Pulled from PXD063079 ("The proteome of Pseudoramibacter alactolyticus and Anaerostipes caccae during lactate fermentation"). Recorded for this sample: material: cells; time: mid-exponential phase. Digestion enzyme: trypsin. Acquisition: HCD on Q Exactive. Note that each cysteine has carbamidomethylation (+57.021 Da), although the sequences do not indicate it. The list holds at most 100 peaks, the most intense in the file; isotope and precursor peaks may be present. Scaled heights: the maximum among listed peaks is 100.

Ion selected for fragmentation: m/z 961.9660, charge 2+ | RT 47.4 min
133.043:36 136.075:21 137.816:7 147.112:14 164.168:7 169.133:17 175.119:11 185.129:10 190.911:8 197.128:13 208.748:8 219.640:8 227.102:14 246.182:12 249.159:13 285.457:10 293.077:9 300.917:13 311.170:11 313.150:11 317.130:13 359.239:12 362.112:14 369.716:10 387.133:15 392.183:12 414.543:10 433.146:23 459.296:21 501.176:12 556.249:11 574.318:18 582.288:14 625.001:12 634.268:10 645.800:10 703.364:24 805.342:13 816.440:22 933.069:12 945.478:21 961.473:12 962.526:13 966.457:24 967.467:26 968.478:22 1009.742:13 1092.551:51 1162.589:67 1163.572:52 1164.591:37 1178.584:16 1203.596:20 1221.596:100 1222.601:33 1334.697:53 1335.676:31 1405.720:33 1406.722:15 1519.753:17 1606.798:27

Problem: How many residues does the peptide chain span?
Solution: Number of residues: 17.

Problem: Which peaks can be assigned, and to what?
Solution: 147.112 is y_1 +K | 246.182 is y_2 +V | 459.296 is y_4 +NV | 574.318 is y_5 +D | 703.364 is y_6 +E | 816.440 is y_7 +I | 945.478 is y_8 +E | 1092.551 is y_9 +F | 1221.596 is y_10 +E | 1334.697 is y_11 +I | 1405.720 is y_12 +A | 1519.753 is y_13 +N | 1606.798 is y_14 +S | 317.130 is b_3 +GVC | 1203.596 is y_10-H2O | 501.176 is b_5-NH3 | 185.129 is internal-AI | 362.112 is internal-CSN | 433.146 is internal-CSNA | 133.043 is immonium C(cam) | 1222.601 is y_10 isotope | 1406.722 is y_12 isotope

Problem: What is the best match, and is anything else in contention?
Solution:
1. GVCSNAIEFEIEDNVVK (very strong, 99%)

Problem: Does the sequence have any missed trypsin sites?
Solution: There are none.